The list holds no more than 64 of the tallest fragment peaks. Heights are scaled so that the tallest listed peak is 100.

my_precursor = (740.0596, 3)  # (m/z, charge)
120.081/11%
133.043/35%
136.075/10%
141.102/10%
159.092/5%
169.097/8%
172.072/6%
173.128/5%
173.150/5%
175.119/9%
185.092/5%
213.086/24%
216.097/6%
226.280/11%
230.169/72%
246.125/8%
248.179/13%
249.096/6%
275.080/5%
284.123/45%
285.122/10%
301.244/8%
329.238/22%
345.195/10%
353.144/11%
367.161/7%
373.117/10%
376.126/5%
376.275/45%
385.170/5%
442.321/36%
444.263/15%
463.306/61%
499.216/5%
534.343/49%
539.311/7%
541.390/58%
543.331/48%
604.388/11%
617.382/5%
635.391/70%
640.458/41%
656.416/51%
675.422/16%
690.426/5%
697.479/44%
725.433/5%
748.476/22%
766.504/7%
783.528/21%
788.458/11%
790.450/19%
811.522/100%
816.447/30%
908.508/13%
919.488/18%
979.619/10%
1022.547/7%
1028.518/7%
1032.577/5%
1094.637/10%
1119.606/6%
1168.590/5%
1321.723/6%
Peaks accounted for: {"y1+": 376.275, "y2+": 604.388, "y3+": 675.422, "y4+": 790.450, "y5+": 919.488, "y6+": 1032.577, "y7+": 1119.606, "b1+": 345.195, "b2+": 444.263, "b3+": 543.331, "b4+": 656.416, "b5+": 816.447, "b7+": 1028.518, "b9-H2O+": 1168.590, "internal-PDA": 284.123, "internal-C(+57.02)PD": 373.117, "imm(C(cam))": 133.043, "intact tag": 230.169}
Peptide call: (+229.16)-DVVIC(+57.02)PDASLEDAK(+100.02)K(+229.16)
P(correct): 90%
Precursor error: -1.6 ppm | Intensity explained: 36% | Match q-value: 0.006 | Observed mass: 2217.157 Da

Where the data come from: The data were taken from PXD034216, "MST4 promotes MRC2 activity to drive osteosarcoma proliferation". The sample analysed here came from Homo sapiens. The sample: strain: SaOS-2; material: osteosarcoma cells; tmt mix: MST4 overexpression and empty vector control, three replicates each. The peptides come from proteins digested with trypsin. MS2 spectra: HCD, acquired on Orbitrap Fusion.